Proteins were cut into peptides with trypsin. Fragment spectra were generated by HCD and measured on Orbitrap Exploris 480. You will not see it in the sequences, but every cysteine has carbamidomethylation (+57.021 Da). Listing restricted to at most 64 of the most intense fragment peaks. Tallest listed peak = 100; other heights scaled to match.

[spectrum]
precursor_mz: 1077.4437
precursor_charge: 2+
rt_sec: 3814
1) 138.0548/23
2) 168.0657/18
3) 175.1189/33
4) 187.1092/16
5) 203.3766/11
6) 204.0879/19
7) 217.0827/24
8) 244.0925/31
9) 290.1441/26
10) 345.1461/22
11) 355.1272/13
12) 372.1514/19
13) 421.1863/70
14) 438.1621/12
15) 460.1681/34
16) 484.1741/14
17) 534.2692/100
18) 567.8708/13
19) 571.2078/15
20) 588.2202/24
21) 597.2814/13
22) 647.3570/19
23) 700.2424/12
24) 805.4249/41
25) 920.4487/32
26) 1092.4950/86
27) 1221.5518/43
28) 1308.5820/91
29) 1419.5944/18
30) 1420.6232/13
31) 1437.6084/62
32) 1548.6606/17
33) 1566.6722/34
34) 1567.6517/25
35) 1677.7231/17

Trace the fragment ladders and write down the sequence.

The precursor ion (m/z 1077.4437, charge 2+) has a neutral mass of 2152.873 Da.

Starting from water plus a proton (19.018), the y series reads from the C-terminus:
y1 175.1189: +156.1011 = R
y2 290.1441: +115.0252 = D
y3 421.1863: +131.0422 = M
y4 534.2692: +113.0829 = L/I
y5 647.3570: +113.0878 = L/I
y7 805.4249: +158.0679 = possibly A + S, or G + T (order not shown)
y8 920.4487: +115.0238 = D
y10 1092.4950: +172.0463 = possibly D + G (order not shown)
y11 1221.5518: +129.0568 = E
y12 1308.5820: +87.0302 = S
y13 1437.6084: +129.0264 = E
Intact peptide (MH+) less the final y ion: 716.27 = a gap, left open

b ladder, starting at 1.007 for a proton, read from the N-terminus:
b2 217.0827: +216.0754 = possibly D + T, or E + S (order not shown)
b3 345.1461: +128.0634 = Q
b4 460.1681: +115.0220 = D
b5 588.2202: +128.0521 = Q

Between the cleavages of b 588.2202 and y 1437.6084, by the precursor mass: 129.06 = E

These singly charged ions give only part of the sequence: (216.0754 Da)QDQEESE(172.0463 Da)D(158.0679 Da)LLMDR. Leu and Ile weigh the same, so both are written L.

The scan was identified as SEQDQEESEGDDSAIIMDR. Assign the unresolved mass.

216.0754 = SE (calculated 216.075)
172.0463 = GD (calculated 172.048)
158.0679 = SA (calculated 158.069)
The peptide's calculated mass is 2152.870 Da.

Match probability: 99%
Peak identities: y1+ = 175.1189; b2+ = 217.0827; int QD = 244.0925; y2+ = 290.1441; b3+ = 345.1461; int QDQ = 372.1514; y3+ = 421.1863; b4+ = 460.1681; y4+ = 534.2692; b5-NH3+ = 571.2078; b5+ = 588.2202; y5+ = 647.3570; b6-NH3+ = 700.2424; y7+ = 805.4249; y8+ = 920.4487; y10+ = 1092.4950; y11+ = 1221.5518; y12+ = 1308.5820; y13-H2O+ = 1419.5944; y13+ = 1437.6084; y14-H2O+ = 1548.6606; y14+ = 1566.6722; y15-NH3+ = 1677.7231